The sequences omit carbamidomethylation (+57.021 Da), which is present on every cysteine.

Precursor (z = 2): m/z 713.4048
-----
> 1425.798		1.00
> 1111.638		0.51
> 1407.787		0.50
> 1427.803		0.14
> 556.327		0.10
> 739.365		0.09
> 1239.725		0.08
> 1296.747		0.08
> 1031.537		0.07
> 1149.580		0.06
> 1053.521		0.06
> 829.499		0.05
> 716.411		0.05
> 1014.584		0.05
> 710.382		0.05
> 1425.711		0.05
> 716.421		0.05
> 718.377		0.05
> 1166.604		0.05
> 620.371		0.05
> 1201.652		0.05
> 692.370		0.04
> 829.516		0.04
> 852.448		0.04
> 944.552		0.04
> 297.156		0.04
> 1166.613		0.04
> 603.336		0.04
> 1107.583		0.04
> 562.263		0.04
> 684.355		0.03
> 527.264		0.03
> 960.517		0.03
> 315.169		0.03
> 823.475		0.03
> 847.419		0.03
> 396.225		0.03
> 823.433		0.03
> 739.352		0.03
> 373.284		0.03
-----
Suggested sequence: EGKPANIIDN[Deamidated]ILK [near certain, 98%]
Modified residues: deamidation on N10
Formula: C63H108N16O21
Error: +5.3 ppm
Protein's organism: Chryseobacterium nematophagum
Precursor neutral mass: 1424.795 Da
Residues whose order the peaks leave open: A5-N6, D9-N10, L12-K13
Assignments: 297.156: b3-H2O, 315.169: b3, 373.284: y3, 396.225: int. PANI, 527.264: b10(2+), 556.327: y10(2+), 603.336: y5, 620.371: y11(2+), 692.370: b7-H2O, 710.382: b7, 716.421: y6, 823.475: b8, 829.499: y7, 1014.584: y9, 1053.521: b10, 1111.638: y10, 1149.580: b11-NH3, 1166.604: b11, 1239.725: y11, 1296.747: y12, 1425.798: p

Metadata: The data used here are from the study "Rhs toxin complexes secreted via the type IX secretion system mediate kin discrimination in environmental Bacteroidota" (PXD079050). Sample organism: Chryseobacterium nematophagum. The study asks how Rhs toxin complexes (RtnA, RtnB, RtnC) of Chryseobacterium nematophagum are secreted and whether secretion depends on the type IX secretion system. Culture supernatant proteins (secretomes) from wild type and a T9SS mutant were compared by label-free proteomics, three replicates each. Conditions of this sample: material: culture supernatant (secreted proteins); time: overnight culture; extract: TCA precipitation. The protein sample was treated with trypsin for digestion. The instrument used was timsTOF HT.